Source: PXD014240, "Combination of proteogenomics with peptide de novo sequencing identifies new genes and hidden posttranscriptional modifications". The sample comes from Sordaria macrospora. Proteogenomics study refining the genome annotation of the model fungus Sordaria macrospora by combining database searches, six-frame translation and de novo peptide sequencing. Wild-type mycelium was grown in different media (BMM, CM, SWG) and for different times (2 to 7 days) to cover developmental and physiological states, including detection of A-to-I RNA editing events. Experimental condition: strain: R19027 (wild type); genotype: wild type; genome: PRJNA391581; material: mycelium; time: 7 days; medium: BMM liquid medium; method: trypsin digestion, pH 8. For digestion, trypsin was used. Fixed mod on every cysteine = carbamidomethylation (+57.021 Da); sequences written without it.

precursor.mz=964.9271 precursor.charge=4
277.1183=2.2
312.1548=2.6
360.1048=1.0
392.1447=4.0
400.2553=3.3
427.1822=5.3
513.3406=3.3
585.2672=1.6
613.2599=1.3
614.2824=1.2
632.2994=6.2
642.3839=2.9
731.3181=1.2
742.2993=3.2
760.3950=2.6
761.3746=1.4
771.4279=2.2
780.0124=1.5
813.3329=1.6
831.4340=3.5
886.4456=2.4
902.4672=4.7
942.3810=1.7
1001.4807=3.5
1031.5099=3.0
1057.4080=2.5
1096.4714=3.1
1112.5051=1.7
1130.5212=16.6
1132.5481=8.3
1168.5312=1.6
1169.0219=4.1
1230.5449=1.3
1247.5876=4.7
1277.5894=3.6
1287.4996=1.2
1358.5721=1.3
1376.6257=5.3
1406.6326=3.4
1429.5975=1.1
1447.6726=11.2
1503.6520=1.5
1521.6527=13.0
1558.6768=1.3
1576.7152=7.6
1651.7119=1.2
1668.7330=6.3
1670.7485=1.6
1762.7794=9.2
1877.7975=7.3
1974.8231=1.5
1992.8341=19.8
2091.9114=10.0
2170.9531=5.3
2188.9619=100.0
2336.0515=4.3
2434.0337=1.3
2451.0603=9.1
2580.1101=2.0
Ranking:
- KTAVLEEDDEFEDFPVDDWEAEDTEAAKGNNEAK, 0.99
Elemental formula: C165H242N40O67; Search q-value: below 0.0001; Protein match: 26S proteasome complex subunit SEM1 (SMACR_03049, A0A8S8ZR06); Position in protein: 25-58; Taxon: Sordaria macrospora; Precursor neutral mass: 3855.679 Da; Order taken from the database: K1-V4, G29-K34
Assigned peaks:
  277.1183 int. EF
  312.1548 int. PVD
  360.1048 int. EDD
  392.1447 int. DEF
  400.2553 b4
  427.1822 int. PVDD
  513.3406 b5
  613.2599 int. PVDDW
  614.2824 y6-H2O
  632.2994 y6
  642.3839 b6
  742.2993 int. PVDDWE
  760.3950 y7
  771.4279 b7
  831.4340 y8
  886.4456 b8
  902.4672 y9
  1001.4807 b9
  1031.5099 y10
  1112.5051 b10-H2O
  1130.5212 b10
  1132.5481 y11
  1168.5312 y21(2+)
  1230.5449 y12-NH3
  1247.5876 y12
  1277.5894 b11
  1376.6257 y13
  1406.6326 b12
  1447.6726 y14
  1503.6520 b13-H2O
  1521.6527 b13
  1558.6768 y15-H2O
  1576.7152 y15
  1651.7119 b14-NH3
  1668.7330 b14
  1762.7794 y16
  1877.7975 y17
  1974.8231 y18-H2O
  1992.8341 y18
  2091.9114 y19
  2170.9531 y20-H2O
  2188.9619 y20
  2336.0515 y21
  2434.0337 y22-NH3
  2451.0603 y22
  2580.1101 y23